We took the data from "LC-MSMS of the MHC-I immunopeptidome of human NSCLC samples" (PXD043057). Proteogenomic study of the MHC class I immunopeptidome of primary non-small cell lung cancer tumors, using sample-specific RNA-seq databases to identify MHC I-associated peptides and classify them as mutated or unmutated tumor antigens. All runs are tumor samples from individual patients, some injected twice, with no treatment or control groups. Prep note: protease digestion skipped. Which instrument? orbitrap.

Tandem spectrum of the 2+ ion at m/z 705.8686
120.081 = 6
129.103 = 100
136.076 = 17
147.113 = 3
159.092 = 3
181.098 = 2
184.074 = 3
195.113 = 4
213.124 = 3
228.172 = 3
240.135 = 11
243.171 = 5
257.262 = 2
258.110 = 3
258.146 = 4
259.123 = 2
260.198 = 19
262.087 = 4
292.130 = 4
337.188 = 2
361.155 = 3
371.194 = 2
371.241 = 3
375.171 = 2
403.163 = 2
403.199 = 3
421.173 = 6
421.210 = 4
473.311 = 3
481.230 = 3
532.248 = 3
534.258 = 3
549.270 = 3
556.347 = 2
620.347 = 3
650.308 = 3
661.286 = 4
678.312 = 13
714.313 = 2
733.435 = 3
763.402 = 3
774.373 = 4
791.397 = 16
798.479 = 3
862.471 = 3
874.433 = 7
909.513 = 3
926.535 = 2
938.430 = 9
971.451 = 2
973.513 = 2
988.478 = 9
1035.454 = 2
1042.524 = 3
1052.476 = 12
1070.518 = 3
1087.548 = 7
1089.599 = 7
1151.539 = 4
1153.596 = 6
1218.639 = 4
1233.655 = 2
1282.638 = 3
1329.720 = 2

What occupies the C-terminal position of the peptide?
L/I, that is, leucine or isoleucine.

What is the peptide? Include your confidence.
KEYQELM[+15.9949]NVKL
How sure: very high
Alternative assignments: none in contention

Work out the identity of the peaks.
y2 (260.198), y4 (473.311), y5 (620.347), y6 (733.435), y7 (862.471), y9 (1153.596), y10 (1282.638), b2 (258.146), b3 (421.210), b4 (549.270), b5 (678.312), b6 (791.397), b7 (938.430), b8 (1052.476), b9 (1151.539), y2-NH3 (243.171), y5-CH4SO (556.347), y7-CH4SO (798.479), y8-CH4SO (926.535), y8-NH3 (973.513), y9-CH4SO (1089.599), y10-CH4SO (1218.639), b2-H2O (240.135), b3-H2O (403.199), b5-NH3 (661.286), b6-NH3 (774.373), b7-CH4SO (874.433), b8-CH4SO (988.478), b8-NH3 (1035.454), b9-CH4SO (1087.548), a6 (763.402), internal M[+15.9949]NV (361.155), internal QEL (371.194), internal LM[+15.9949]N (375.171), internal EYQ-H2O (403.163), internal EYQ (421.173), internal YQEL (534.258), immonium Y (136.076)